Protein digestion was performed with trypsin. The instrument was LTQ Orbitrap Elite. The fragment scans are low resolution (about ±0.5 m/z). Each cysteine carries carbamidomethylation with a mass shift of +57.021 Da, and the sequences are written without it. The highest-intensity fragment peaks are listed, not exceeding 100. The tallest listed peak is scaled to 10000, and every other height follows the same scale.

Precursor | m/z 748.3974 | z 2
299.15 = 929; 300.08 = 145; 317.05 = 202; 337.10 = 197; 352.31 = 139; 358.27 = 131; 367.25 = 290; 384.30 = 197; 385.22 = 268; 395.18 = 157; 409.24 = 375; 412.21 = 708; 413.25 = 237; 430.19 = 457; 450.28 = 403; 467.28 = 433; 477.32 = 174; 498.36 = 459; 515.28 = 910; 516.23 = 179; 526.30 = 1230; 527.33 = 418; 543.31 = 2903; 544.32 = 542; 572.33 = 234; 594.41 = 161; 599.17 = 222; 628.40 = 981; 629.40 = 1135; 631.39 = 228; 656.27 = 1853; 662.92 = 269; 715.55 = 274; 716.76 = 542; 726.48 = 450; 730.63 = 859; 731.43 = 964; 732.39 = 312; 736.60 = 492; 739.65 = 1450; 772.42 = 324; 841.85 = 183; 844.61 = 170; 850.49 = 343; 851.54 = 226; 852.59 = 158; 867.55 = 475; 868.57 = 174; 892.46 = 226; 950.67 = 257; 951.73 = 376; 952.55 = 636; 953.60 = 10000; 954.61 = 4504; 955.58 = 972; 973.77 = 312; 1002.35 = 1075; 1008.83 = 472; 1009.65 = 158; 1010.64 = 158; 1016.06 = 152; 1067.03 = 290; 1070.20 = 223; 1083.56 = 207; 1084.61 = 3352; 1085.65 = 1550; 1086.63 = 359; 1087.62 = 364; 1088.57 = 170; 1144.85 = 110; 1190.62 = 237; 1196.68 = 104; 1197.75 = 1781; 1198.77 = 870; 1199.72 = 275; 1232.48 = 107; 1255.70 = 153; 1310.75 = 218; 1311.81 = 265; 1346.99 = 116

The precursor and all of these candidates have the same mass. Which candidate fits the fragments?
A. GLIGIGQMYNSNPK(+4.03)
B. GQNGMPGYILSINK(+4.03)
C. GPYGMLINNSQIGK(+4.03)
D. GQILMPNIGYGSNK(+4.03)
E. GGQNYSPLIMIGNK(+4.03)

Answer: D (GQILMPNIGYGSNK(+4.03)). b and y ions that find a matching peak: 2 for A, 6 for B, 1 for C, 17 for D and 0 for E.

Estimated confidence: confident
Assigned peaks:
m/z 953.60: y9
m/z 954.61: y9 isotope
m/z 1084.61: y10
m/z 543.31: b5
m/z 656.27: y12++
m/z 1197.75: y11
m/z 1085.65: y10 isotope
m/z 739.65: precursor-H2O++
m/z 526.30: b5-NH3
m/z 629.40: y6
m/z 299.15: b3
m/z 515.28: a5
m/z 1198.77: y11 isotope
m/z 412.21: b4
m/z 544.32: b5 isotope
m/z 867.55: b8
m/z 726.48: a7
m/z 527.33: b5-NH3 isotope
m/z 409.24: y4
m/z 1087.62: b10
m/z 850.49: b8-NH3
m/z 413.25: b4 isotope
m/z 572.33: y5
m/z 851.54: b8-NH3 isotope
m/z 1310.75: y12
m/z 868.57: b8 isotope
m/z 1088.57: b10 isotope
m/z 352.31: y3